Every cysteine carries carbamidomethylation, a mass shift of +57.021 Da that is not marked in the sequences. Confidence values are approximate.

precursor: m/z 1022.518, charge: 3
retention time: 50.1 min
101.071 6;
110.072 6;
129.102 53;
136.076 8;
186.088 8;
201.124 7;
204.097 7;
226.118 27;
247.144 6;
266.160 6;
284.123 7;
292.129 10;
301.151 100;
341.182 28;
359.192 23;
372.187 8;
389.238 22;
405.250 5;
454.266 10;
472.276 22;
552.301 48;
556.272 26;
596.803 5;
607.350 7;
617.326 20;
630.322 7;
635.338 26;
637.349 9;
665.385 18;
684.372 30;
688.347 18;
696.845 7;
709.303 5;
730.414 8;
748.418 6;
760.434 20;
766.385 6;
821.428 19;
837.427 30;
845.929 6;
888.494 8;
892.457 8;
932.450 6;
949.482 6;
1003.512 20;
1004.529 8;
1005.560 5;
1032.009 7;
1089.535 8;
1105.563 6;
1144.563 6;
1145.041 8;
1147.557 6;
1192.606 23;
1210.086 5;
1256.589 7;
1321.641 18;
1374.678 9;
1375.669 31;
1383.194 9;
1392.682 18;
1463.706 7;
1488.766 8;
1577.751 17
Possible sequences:
- KIYQNIQDGSLDLNAAESGVQHKPSAPQG (almost certain)
Mods: none
Chemical formula: C131H209N39O46
Calculated mass: 3064.5214 Da
Cleavages seen: 20 of 28
Source protein: Ras-related protein Rab-14 (RAB14, P61106)
Position in protein: 171-199
Neutral mass: 3064.532 Da
Stretches of unproven order: K1-Y3, Q4-N5, G9-S10, L11-D12, G19-V20, P24-S25, Q28-G29
Peak labels:
301.15 → y3
1375.67 → b12
684.37 → y7
837.43 → b15(2+)
226.12 → PQ internal
556.27 → y6
1192.61 → y12
760.43 → b6
1003.51 → b8
821.43 → y8
1321.64 → y13
688.35 → b12(2+)
1392.68 → y14
1577.75 → y16
292.13 → YQ internal
1383.19 → b26(2+)
1374.68 → y14-H2O
1488.77 → b13
1145.04 → y23-NH3(2+)
888.49 → b7
1089.54 → y22(2+)
372.19 → y4
136.08 → imm. Y
186.09 → y2-H2O
1463.71 → y15
201.12 → SL internal
204.10 → y2
696.85 → y14(2+)
630.32 → b5-NH3
284.12 → y3-NH3
1032.01 → y21(2+)
845.93 → y17(2+)
1105.56 → y11
101.07 → imm. Q
932.45 → y9-NH3
1144.56 → y23-H2O(2+)
949.48 → y9
110.07 → imm. H
1147.56 → b10
266.16 → HK internal
596.80 → y12(2+)
1210.09 → y24(2+)
405.25 → b3

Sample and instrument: Species sampled: Homo sapiens. Sample details: material: liver tissue; method: LC-MS/MS, Q Exactive HF. Precursor fragmentation: HCD.